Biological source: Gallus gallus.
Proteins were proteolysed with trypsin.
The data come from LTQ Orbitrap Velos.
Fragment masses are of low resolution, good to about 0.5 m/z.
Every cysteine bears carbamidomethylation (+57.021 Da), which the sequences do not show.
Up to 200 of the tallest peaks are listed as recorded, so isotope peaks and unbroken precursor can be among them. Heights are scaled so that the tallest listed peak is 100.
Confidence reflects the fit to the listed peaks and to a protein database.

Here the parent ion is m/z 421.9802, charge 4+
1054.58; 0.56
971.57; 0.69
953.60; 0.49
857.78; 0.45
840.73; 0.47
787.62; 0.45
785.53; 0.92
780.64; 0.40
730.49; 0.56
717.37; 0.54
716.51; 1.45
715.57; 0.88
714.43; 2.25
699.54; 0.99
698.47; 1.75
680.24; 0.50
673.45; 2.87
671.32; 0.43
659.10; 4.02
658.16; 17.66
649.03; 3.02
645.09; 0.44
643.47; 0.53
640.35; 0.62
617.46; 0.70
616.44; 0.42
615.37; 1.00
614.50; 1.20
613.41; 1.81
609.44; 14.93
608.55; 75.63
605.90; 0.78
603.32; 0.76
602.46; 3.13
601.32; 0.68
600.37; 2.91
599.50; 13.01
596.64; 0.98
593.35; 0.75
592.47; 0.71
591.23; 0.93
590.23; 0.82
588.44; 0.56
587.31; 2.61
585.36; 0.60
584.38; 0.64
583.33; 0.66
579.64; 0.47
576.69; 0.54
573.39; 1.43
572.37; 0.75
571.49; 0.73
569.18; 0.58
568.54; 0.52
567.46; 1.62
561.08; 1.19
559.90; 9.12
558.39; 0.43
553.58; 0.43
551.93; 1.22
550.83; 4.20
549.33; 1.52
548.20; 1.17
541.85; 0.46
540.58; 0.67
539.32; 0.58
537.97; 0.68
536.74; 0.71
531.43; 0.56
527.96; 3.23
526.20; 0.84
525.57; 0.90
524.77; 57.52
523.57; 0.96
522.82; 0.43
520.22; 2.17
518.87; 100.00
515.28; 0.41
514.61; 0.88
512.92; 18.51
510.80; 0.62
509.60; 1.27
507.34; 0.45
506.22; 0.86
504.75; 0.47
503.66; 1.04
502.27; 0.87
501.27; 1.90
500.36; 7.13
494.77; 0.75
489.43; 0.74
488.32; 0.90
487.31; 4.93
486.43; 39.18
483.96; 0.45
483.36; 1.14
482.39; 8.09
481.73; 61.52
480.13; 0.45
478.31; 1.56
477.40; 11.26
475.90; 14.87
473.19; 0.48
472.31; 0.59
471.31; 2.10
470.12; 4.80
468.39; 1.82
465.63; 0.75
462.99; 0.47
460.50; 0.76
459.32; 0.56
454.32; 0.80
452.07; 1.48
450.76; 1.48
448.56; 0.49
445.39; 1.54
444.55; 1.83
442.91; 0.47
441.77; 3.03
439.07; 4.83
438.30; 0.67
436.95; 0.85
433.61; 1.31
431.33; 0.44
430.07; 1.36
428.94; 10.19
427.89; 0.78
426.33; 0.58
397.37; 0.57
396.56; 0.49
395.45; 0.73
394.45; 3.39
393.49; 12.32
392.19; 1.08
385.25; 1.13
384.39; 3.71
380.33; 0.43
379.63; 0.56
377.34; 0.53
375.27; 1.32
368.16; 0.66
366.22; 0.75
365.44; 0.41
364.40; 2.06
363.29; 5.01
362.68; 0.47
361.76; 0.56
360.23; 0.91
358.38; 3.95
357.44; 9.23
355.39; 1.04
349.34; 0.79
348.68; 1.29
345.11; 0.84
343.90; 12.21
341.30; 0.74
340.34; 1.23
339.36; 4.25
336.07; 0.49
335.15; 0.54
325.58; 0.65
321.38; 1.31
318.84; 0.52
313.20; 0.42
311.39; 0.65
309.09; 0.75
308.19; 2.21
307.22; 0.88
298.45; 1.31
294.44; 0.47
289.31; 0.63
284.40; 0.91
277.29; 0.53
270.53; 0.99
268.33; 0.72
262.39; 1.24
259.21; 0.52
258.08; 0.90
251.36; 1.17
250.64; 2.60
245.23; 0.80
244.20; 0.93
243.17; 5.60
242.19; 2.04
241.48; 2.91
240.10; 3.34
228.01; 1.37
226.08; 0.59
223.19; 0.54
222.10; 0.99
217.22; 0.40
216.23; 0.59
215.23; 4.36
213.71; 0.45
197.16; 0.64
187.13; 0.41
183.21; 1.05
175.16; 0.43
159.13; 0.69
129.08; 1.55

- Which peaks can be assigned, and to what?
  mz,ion
363.29,y3 +TSR
500.36,y4 +H
250.64,y4++
393.49,y7++ +ATL
428.94,y8++ +A
559.90,y10++ +FD
608.55,y11++ +P
658.16,y12++ +V
481.73,y13+++ +K
524.77,y14+++ +E
243.17,b2 +IE
482.39,y4-H2O
384.39,y7-H2O++
599.50,y11-H2O++
649.03,y12-H2O++
518.87,y14-H2O+++
527.96,b10-H2O++
215.23,a2
477.40,b9-H2O++ or y9-H2O++
486.43,y9++ or b9++
483.36,y4-H2O isotope
501.27,y4 isotope

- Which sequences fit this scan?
  IEKVPFDAATLHTSR
Confidence: near certain, 99%

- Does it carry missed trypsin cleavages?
  1 left uncut: after K3.

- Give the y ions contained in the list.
  y3, y4, y7, y8, y10, y11, y12, y13 and y14.

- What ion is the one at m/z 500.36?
  The identity of the m/z 500.36 peak is y4: the last 4 residues (HTSR), charge 1+.